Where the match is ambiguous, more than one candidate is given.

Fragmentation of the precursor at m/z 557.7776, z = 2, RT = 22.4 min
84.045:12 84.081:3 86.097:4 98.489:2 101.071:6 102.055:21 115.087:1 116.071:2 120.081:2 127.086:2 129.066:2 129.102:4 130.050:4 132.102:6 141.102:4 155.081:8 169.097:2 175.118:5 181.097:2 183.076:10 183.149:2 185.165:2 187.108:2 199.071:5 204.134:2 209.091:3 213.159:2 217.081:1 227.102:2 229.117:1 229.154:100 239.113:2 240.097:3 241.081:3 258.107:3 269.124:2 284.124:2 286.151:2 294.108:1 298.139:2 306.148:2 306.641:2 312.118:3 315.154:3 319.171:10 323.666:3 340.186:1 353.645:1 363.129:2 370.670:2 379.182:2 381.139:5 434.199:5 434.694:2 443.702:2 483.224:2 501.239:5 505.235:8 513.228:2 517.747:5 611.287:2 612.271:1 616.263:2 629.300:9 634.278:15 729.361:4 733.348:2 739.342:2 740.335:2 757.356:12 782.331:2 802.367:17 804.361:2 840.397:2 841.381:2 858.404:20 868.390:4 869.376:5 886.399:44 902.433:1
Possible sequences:
* ERSQQQEPL (prob. 99%)
PTMs: none; Calculated mass: 1113.5415 Da; Precursor error: -0.7 ppm; Share of listed intensity explained: 63%; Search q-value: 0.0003; Cleavage: one end was not made by the enzyme
Peak identities: 132.102 y1 | 229.154 y2 | 286.151 b2 | 501.239 b4 | 629.300 b5 | 315.154 b5++ | 757.356 b6 | 379.182 b6++ | 886.399 b7 | 443.702 b7++ | 340.186 y3-H2O | 269.124 b2-NH3 | 483.224 b4-H2O | 611.287 b5-H2O | 612.271 b5-NH3 | 306.148 b5-H2O++ | 306.641 b5-NH3++ | 739.342 b6-H2O | 740.335 b6-NH3 | 370.670 b6-NH3++ | 868.390 b7-H2O | 869.376 b7-NH3 | 434.694 b7-H2O++ | 102.055 a1 | 729.361 a6 | 858.404 a7 | 209.091 int(EP-H2O) | 227.102 int(EP) | 240.097 int(QE-H2O) | 258.107 int(QE) | 84.045 Imm-E-H2O | 86.097 Imm-L/I | 101.071 Imm-Q

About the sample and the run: The sample was taken from Homo sapiens. enzyme=trypsin. Instrument and fragmentation method: Q Exactive, HCD.